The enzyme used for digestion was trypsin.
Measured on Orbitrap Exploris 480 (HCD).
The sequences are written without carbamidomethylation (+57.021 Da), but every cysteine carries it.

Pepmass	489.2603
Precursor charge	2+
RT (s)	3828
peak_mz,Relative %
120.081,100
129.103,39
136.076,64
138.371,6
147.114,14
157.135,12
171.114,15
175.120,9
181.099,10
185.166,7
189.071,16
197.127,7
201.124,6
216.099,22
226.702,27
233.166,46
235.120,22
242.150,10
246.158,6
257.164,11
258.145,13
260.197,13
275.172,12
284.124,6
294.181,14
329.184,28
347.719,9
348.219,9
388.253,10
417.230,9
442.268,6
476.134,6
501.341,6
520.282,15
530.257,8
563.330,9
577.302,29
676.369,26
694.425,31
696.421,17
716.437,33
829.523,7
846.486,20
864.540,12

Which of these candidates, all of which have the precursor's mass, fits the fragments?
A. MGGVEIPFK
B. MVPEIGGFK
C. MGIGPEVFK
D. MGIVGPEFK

D, sequence MGIVGPEFK. Ion types: b and y; matched: 4 for A, 3 for B, 5 for C and 7 for D.

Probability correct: 99%
Peak annotations: 120.081 is Imm-F, 129.103 is y1-H2O, 147.114 is y1, 189.071 is b2, 284.124 is int GPE, 294.181 is y2, 520.282 is y4, 577.302 is y5, 676.369 is y6, 846.486 is y8